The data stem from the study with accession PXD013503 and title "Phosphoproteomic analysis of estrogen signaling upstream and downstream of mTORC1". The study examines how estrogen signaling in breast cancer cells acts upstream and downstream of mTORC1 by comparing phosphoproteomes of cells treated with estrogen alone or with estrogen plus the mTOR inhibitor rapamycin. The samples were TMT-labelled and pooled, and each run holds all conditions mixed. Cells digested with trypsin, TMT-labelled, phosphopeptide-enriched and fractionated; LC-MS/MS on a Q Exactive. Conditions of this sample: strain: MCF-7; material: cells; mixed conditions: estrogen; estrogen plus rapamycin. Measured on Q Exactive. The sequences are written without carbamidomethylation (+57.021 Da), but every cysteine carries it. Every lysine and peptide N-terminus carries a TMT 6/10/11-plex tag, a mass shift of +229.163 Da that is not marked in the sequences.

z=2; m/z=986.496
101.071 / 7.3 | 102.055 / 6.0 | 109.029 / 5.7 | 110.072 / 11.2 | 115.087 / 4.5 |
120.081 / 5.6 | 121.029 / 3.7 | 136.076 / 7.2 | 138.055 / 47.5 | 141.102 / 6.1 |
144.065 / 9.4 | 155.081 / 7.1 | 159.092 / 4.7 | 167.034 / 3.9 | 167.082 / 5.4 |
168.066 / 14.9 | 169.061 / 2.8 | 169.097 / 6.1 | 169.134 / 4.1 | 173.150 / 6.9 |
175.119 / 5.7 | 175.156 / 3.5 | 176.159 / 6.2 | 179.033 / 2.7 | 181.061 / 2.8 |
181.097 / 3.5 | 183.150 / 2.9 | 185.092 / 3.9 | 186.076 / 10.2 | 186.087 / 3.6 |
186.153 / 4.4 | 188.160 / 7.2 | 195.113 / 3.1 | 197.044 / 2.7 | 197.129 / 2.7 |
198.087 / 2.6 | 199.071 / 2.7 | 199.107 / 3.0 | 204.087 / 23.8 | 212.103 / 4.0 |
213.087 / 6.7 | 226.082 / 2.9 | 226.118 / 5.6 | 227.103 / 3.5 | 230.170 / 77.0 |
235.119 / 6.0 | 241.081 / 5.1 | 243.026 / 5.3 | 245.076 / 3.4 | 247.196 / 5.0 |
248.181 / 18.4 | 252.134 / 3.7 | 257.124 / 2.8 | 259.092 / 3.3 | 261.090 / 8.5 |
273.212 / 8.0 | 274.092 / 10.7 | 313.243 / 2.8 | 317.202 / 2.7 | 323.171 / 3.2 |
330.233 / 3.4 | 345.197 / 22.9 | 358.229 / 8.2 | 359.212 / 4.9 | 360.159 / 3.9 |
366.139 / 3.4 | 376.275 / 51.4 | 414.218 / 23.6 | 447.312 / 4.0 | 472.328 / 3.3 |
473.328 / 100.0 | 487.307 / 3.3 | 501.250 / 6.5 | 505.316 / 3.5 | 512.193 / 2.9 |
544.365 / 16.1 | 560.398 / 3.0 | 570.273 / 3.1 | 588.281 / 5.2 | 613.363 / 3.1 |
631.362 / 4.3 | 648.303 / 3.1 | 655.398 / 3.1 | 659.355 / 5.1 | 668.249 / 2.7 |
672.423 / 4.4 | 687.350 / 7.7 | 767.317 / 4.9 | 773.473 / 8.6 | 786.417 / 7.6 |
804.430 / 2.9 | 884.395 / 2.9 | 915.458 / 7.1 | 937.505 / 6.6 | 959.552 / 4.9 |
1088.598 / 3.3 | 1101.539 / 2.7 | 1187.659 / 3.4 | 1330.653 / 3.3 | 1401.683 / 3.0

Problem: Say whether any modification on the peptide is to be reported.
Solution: Yes: phosphorylation on S2.

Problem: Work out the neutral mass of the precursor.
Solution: Taking the proton mass 1.00728 off the m/z and then multiplying by 2 gives 1970.977 Da.

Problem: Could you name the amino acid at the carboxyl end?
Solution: The residue is lysine (K).

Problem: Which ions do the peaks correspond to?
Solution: 101.071: imm Q; 102.055: imm E; 159.092: imm W; 230.170: whole tag; 317.202: a1+; 345.197: b1+; 376.275: y1+; 414.218: b2-H3PO4+; 473.328: y2+; 501.250: b3-H3PO4+; 512.193: b2+; 544.365: y3+; 588.281: b4-H3PO4+; 655.398: y4-NH3+; 668.249: b4-H2O+; 672.423: y4+; 687.350: b5-H3PO4+; 767.317: b5-H2O+; 773.473: y5+; 786.417: b6-H3PO4+; 884.395: b6+; 915.458: b7-H3PO4+; 937.505: p-H3PO4++; 959.552: y6+; 1088.598: y7+; 1101.539: b8-H3PO4+; 1187.659: y8+; 1330.653: b10-H3PO4+; 1401.683: b11-H3PO4+

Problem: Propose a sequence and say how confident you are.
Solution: DS[+79.9663]SSVVEWTQAPK - good

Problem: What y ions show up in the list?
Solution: y1, y2, y3, y4, y5, y6, y7 and y8.

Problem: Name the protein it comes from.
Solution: TBC1 domain family member 15 (TBC1D15, Q8TC07), residues 69 to 81.

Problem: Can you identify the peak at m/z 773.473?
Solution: The m/z 773.473 peak is y5+, meaning the last 5 residues (TQAPK), charge 1+.

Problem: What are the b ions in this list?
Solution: b1, b2 and b6.